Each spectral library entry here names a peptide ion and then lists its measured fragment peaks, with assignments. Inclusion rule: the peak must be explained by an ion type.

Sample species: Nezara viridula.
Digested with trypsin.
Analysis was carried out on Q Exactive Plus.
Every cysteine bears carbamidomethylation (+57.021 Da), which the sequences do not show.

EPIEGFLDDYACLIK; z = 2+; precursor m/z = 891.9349
130.086(17) (y1-NH3);
147.113(20) (y1);
209.092(15) (b2-H2O);
243.132(45) (int(IE));
260.197(14) (y2);
300.155(62) (int(IEG));
322.178(12) (b3-H2O);
451.219(21) (b4-H2O);
508.241(43) (b5-H2O);
533.308(23) (y4);
767.418(25) (y6);
882.438(23) (y7);
997.454(99) (y8);
1110.545(100) (y9);
1257.608(26) (y10);
1314.635(90) (y11);
1443.687(53) (y12)
P(correct): 0.99

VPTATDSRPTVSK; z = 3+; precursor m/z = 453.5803
129.102(31) (y1-H2O);
130.087(14) (y1-NH3);
145.097(17) (int(TA-CO));
147.113(24) (y1);
169.134(15) (a2);
171.113(21) (int(PT-CO));
173.092(13) (int(TA));
181.097(7) (int(PT-H2O));
197.129(12) (b2);
199.108(22) (int(PT));
216.134(9) (y2-H2O);
234.145(23) (y2);
315.203(20) (y3-H2O);
371.194(3) (int(PTAT));
378.723(4) (y7-H2O++);
387.727(100) (y7++);
420.558(79) (y12+++);
486.220(26) (int(PTATD));
495.765(18) (y9++);
513.765(6) (b10++);
522.279(4) (y10-H2O++);
531.283(44) (y10++);
572.801(13) (y11-H2O++);
581.807(76) (y11++);
585.290(5) (b6);
621.328(4) (y12-H2O++);
621.835(5) (y12-H2O++ 13C);
630.333(42) (y12++);
774.451(14) (y7);
889.473(8) (y8);
990.521(13) (y9);
1061.560(10) (y10);
1162.611(6) (y11)
P(correct): 0.99

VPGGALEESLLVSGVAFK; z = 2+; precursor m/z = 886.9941
129.102(10) (y1-H2O);
130.086(4) (y1-NH3);
147.113(13) (y1);
155.082(4) (int(PG));
169.134(18) (a2);
197.129(16) (b2);
212.103(12) (int(PGG));
254.150(5) (b3);
283.141(34) (int(PGGA));
294.181(24) (y2);
311.173(4) (b4);
354.213(9) (a5);
365.218(31) (y3);
382.208(21) (b5);
396.224(26) (int(PGGAL));
467.298(5) (y9++);
495.293(13) (b6);
521.305(15) (y5);
525.266(18) (int(PGGALE));
608.340(38) (y6);
624.340(13) (b7);
707.408(22) (y7);
753.379(8) (b8);
820.491(21) (y8);
837.459(76) (y17++);
837.962(100) (y17++ 13C);
877.997(4) (precursor-H2O++);
878.485(3) (precursor-NH3++);
933.583(7) (y9);
953.496(4) (b10);
1020.613(23) (y10);
1066.573(25) (b11);
1149.654(30) (y11);
1165.643(10) (b12);
1278.696(38) (y12);
1309.705(4) (b14);
1310.706(4) (b14 13C);
1391.780(15) (y13);
1392.778(19) (y13 13C);
1462.814(10) (y14);
1519.844(3) (y15);
1576.853(20) (y16)
P(correct): 0.99